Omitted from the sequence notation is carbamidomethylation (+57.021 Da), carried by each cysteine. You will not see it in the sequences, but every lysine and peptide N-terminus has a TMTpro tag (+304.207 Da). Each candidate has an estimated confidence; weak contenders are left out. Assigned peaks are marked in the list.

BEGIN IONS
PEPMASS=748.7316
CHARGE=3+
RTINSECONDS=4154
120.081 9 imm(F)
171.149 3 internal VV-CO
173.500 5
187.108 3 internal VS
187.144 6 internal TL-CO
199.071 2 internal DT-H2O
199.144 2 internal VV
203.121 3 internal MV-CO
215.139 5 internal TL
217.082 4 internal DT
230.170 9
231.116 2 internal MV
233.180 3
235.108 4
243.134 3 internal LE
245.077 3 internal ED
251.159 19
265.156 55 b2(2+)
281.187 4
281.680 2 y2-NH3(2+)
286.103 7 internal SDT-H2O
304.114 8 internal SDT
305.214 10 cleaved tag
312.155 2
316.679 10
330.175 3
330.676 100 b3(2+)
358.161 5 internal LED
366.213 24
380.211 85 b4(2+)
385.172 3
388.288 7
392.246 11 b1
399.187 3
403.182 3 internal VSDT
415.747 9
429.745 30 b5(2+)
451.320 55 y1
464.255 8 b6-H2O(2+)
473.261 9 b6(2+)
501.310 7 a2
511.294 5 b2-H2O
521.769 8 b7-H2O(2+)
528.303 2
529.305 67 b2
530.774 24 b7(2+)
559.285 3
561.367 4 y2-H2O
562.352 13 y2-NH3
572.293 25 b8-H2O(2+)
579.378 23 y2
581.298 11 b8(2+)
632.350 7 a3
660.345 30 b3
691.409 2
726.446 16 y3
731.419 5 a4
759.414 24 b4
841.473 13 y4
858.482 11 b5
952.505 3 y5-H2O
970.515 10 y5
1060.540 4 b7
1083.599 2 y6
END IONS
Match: SHMVVSDTLEDFQK 99%
Modifications: only the fixed ones | Molecular formula: C86[13C]14H160N20[15N]4O31S | Calculated monoisotopic mass: 2243.1753 Da | Error: -1.0 ppm | Bond coverage: 13 of 13 | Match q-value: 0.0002

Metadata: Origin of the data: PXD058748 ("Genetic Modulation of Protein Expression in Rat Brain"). This sample is of Rattus norvegicus origin. Enzyme used for proteolysis: trypsin. Instrument: Orbitrap Fusion; fragmentation: HCD.